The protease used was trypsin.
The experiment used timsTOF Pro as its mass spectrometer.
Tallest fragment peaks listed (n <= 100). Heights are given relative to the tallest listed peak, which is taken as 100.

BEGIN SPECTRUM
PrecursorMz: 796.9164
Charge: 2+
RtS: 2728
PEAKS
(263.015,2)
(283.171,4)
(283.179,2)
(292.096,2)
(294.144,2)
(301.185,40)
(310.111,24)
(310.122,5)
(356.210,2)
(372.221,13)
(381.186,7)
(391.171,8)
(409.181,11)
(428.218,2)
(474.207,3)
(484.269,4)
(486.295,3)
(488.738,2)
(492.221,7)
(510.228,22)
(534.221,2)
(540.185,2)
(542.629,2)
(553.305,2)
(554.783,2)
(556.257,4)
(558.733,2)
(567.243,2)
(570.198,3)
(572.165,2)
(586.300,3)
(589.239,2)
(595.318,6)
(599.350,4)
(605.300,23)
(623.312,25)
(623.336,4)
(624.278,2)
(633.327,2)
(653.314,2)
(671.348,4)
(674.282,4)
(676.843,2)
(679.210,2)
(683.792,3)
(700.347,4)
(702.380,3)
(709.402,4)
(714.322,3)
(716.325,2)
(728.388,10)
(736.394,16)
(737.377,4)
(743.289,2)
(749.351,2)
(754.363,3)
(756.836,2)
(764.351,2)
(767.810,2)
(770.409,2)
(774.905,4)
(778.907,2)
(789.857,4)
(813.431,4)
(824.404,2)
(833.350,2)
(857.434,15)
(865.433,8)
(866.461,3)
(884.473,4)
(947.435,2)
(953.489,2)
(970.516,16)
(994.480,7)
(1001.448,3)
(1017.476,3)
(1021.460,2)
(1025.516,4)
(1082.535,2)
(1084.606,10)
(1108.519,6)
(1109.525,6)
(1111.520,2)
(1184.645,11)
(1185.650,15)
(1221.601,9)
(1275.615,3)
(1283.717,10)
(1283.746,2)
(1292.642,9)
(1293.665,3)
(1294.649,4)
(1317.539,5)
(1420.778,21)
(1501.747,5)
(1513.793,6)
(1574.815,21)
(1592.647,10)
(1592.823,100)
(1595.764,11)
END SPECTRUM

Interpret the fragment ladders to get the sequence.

The precursor sits at m/z 796.9164 with charge 2+, so the neutral mass is 1591.818 Da.

Series: y; read from: C-terminus; start: water plus a proton (19.018):
y? 301.185: +282.167 = a stretch of undetermined residues
y? 372.221: +71.036 = A
y? 599.350: +227.129 = tentatively A + R, or L/I + N, or Q + V, order unknown
y? 728.388: +129.038 = E
y? 857.434: +129.046 = E
y? 970.516: +113.082 = L/I
y? 1184.645: +214.129 = tentatively L/I + T, order unknown
y? 1283.717: +99.072 = V
y? 1420.778: +137.061 = H
From the final y ion to the full peptide (MH+): 172.05 = tentatively D + G, order unknown

The b ladder begins at 1.007 (a proton) and is read from the N-terminus:
b? 310.111: +309.104 = a stretch of undetermined residues
b? 409.181: +99.070 = V
b? 510.228: +101.047 = T
b? 623.312: +113.084 = L/I
b? 736.394: +113.082 = L/I
b? 865.433: +129.039 = E
b? 994.480: +129.047 = E
b? 1108.519: +114.039 = N
b? 1221.601: +113.082 = L/I
b? 1292.642: +71.041 = A
What is left from the last b ion to MH+ less water: 282.17 = a stretch of undetermined residues

Reading, N- to C-terminus: {172.05}HVTLLEENLA{282.167} (unresolved stretches are given as masses). Leu and Ile weigh the same, so both are written L.

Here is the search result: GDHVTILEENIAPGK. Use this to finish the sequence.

Gap 172.05 -> GD (172.048)
Gap 282.167 -> PGK (282.169)
The peptide's calculated mass is 1591.821 Da.

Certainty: confident
Peaks accounted for: 301.185 is y3, 310.111 is b3, 372.221 is y4, 381.186 is a4, 391.171 is b4-H2O, 409.181 is b4, 488.738 is b9-H2O^2, 492.221 is b5-H2O, 510.228 is b5, 595.318 is a6, 599.350 is y6, 605.300 is b6-H2O, 623.312 is b6, 702.380 is y13-NH3^2, 728.388 is y7, 736.394 is b7, 857.434 is y8, 865.433 is b8, 953.489 is y9-NH3, 970.516 is y9, 994.480 is b9, 1108.519 is b10, 1109.525 is b10 iso1, 1184.645 is y11, 1185.650 is y11 iso1, 1221.601 is b11, 1275.615 is b12-NH3, 1283.717 is y12, 1292.642 is b12, 1420.778 is y13, 1592.823 is p